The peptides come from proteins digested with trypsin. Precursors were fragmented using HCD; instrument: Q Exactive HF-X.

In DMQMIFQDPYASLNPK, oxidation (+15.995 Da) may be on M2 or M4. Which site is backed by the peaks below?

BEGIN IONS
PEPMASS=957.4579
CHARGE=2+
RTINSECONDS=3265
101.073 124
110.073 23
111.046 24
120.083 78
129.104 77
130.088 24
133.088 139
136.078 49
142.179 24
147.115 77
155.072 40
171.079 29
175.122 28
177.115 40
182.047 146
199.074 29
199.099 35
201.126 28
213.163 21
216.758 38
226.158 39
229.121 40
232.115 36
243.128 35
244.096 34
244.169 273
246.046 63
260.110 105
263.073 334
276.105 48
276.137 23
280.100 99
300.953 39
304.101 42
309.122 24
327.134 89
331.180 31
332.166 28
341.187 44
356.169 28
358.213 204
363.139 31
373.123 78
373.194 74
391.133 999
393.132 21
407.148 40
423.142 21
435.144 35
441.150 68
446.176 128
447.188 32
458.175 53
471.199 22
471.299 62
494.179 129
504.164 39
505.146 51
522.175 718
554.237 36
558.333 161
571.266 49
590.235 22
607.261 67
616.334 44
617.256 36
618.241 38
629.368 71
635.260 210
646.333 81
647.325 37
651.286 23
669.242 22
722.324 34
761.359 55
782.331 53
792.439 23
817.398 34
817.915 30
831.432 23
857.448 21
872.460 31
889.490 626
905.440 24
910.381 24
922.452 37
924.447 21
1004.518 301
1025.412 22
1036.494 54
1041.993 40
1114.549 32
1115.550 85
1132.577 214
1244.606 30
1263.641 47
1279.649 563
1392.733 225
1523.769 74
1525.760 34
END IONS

The answer is M2, corresponding to DM(ox)QMIFQDPYASLNPK. The site that agrees with b2 at 263.073, b3 at 391.133 and y13 at 1523.769 is M2 and not M4.

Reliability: very strong, 99%
Peak annotations:
imm. Q 101.073
imm. F 120.083
y1-H2O 129.104
y1-NH3 130.088
imm. Y 136.078
y1 147.115
b2-CH4SO 199.074
int. SL 201.126
y2-H2O 226.158
int. QM-CO 232.115
int. QD 244.096
y2 244.169
int. QM 260.110
b2 263.073
int. M(ox)Q 276.105
int. FQ 276.137
b3-CH4SO 327.134
int. PYA 332.166
y3-NH3 341.187
y3 358.213
a3 363.139
b3-H2O 373.123
int. QMI 373.194
b3 391.133
int. M(ox)QM 407.148
b4-CH4SO 458.175
y4 471.299
a4 494.179
b4-H2O 504.164
b4-NH3 505.146
b4 522.175
y5 558.333
a5 607.261
b5-H2O 617.256
y6 629.368
b5 635.260
b6 782.331
y7 792.439
y14-NH3 2+ 817.915
y8-NH3 872.460
y8 889.490
y9 1004.518
b8 1025.412
y10-NH3 1115.550
y10 1132.577
y11 1279.649
y12 1392.733
y13 1523.769